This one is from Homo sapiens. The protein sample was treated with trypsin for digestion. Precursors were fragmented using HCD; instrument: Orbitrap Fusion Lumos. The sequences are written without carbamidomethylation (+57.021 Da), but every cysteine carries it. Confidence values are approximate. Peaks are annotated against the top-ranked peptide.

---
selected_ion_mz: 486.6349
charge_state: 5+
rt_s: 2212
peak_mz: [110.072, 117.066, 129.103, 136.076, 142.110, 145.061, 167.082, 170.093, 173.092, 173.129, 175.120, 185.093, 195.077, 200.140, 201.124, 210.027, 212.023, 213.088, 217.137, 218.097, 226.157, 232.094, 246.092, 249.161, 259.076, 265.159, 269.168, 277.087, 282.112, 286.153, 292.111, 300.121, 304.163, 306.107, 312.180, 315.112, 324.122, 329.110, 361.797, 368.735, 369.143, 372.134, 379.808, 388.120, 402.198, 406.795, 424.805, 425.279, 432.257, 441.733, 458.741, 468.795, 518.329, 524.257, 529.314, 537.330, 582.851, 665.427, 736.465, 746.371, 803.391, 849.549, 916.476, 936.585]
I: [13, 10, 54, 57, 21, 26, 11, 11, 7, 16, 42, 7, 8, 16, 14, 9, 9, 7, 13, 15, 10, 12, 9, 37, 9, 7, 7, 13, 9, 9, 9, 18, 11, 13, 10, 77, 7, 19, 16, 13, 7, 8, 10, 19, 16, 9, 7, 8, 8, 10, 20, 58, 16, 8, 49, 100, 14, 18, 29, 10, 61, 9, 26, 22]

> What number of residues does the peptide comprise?
The peptide has 23 residues.

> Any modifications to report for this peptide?
Reportable modification: yes; oxidation on M13.

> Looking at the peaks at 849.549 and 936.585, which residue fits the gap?
Spacing 87.036 -> serine (S), residue mass 87.032.

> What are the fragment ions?
110.072	H immonium
117.066	a2
145.061	b2
175.120	y1
232.094	b3
269.168	y4²⁺
282.112	internal-PSD-H2O
300.121	internal-PSD
312.180	y2
368.735	y6²⁺
425.279	y7²⁺
468.795	y8²⁺
518.329	y9²⁺
537.330	y4
582.851	y10²⁺
665.427	y5
736.465	y6
849.549	y7
936.585	y8

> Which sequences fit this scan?
SGSPSDNSGAEEM(+15.99)EVSLAKPKHR
Probability correct: 99%

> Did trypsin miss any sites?
The enzyme failed to cut after K21, giving a count of 1.

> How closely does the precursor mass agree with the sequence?
Calculation gives m/z 486.6330, hence an error of +3.8 ppm.

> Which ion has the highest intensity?
At m/z 537.330 the ion is y4, which denotes the last 4 residues (PKHR), charge 1+.

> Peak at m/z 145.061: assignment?
m/z 145.061 = b2; the first 2 residues (SG), charge 1+.